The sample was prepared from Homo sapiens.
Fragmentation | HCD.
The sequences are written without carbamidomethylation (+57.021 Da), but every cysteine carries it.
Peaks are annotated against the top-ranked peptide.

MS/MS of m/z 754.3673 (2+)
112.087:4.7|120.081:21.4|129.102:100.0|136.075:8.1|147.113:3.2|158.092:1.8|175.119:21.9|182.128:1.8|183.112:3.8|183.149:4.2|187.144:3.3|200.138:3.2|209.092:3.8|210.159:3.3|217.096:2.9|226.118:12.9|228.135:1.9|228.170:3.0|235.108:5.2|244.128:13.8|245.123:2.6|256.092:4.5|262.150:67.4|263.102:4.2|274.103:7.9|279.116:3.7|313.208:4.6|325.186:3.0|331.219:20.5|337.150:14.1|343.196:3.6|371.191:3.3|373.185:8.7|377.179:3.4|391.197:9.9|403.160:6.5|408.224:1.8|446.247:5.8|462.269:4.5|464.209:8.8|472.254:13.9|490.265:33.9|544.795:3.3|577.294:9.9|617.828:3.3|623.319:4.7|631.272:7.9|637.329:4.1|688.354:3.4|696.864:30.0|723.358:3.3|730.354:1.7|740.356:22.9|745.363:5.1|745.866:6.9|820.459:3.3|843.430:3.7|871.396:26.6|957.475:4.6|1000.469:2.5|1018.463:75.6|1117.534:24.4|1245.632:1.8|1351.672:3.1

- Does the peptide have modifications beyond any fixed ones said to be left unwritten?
  No, there is none to report.

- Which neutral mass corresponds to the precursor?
  1506.720 Da [(m/z − 1.00728) × 2].

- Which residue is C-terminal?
  Residue: arginine (R).

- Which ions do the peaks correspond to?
  y1+ +R	175.119
y2+ +S	262.150
y3+ +D	377.179
y4+ +S	464.209
y5+ +L	577.294
y6+ +Y	740.356
y7+ +M	871.396
y8+ +F	1018.463
y9+ +V	1117.534
y10+ +K	1245.632
y10++	623.319
b2+ +FD	263.102
b3+ +K	391.197
b4+ +V	490.265
b5+ +F	637.329
y1-NH3+	158.092
y2-NH3+	245.123
b3-H2O+	373.185
b4-H2O+	472.254
a2+	235.108
a4+	462.269
precursor-H2O++	745.363
KV internal	228.170
DK internal	244.128
FM internal	279.116
DKV internal	343.196
imm(R-NH3)	112.087
imm(F)	120.081
imm(Y)	136.075
precursor-H2O++ isotope	745.866

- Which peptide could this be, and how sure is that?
  FDKVFMYLSDSR (firm)

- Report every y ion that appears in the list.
  y1, y2, y3, y4, y5, y6, y7, y8, y9 and y10.

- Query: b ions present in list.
  b2, b3, b4 and b5.